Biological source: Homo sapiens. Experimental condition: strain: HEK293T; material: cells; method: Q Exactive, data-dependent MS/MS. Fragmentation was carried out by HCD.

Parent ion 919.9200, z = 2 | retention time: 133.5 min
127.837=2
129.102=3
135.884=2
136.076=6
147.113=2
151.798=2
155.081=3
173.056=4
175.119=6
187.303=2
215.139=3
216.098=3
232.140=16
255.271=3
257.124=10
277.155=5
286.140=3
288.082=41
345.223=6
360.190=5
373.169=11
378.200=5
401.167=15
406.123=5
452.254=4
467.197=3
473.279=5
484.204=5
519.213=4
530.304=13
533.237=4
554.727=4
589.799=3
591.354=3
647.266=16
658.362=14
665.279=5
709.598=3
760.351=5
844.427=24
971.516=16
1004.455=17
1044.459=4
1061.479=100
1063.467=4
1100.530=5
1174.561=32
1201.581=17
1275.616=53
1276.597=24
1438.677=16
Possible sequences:
1) DGDLYTLGC(+57.02)GEQGQLGR - very high, 99%
PTMs: carbamidomethylation on C9 | Elemental formula: C75H119N23O29S | Theoretical neutral mass: 1837.8265 Da | Bonds covered: 14 of 16 | Species: Homo sapiens | Observed mass: 1837.825 Da | Order taken from the database: D1-G2, G10-E11
Annotated peaks:
175.119 y1
232.140 y2
345.223 y3
473.279 y4
530.304 y5
658.362 y6
844.427 y8
1004.455 y9
1061.479 y10
1174.561 y11
1275.616 y12
1438.677 y13
173.056 b2
288.082 b3
401.167 b4
665.279 b6
1044.459 y10-NH3
647.266 b6-H2O
760.351 b7-H2O
373.169 a4
215.139 internal TL
277.155 internal LY
286.140 internal GDL
360.190 internal LYT-H2O
378.200 internal LYT
136.076 imm Y